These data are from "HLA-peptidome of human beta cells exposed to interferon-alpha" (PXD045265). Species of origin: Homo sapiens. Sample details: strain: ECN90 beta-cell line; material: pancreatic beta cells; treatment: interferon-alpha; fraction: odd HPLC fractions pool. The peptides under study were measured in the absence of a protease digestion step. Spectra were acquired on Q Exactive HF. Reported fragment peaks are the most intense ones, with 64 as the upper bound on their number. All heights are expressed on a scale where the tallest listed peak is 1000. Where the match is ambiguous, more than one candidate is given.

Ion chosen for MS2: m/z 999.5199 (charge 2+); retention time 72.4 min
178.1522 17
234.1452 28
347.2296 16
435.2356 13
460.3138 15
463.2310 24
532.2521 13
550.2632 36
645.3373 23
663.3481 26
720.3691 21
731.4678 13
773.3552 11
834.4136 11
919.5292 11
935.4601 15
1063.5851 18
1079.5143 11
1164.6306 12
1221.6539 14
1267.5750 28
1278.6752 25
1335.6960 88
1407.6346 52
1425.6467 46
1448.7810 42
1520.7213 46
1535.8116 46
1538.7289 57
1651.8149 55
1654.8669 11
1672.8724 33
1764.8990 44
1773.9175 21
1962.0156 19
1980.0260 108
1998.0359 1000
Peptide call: [Gln->pyro-Glu]-QLTHSLGGGTGSGMGTLLISK (50%); or [Gln->pyro-Glu]-QLTHSLGGGTGSGMGTLLLSK (50%)
What each peak is, taking the likeliest candidate:
234.15 y2
347.23 y3
435.24 a4
460.31 y4
463.23 b4
532.25 b5-H2O
550.26 b5
645.34 b6-H2O
663.35 b6
720.37 b7
731.47 y7
834.41 b9
919.53 y9
935.46 b10
1063.59 y11
1079.51 b12
1164.63 y12
1221.65 y13
1267.58 b14
1278.68 y14
1335.70 y15
1407.63 b16-H2O
1425.65 b16
1448.78 y16
1520.72 b17-H2O
1535.81 y17
1538.73 b17
1651.81 b18
1654.87 y18-H2O
1672.87 y18
1764.90 b19
1773.92 y19
1998.04 p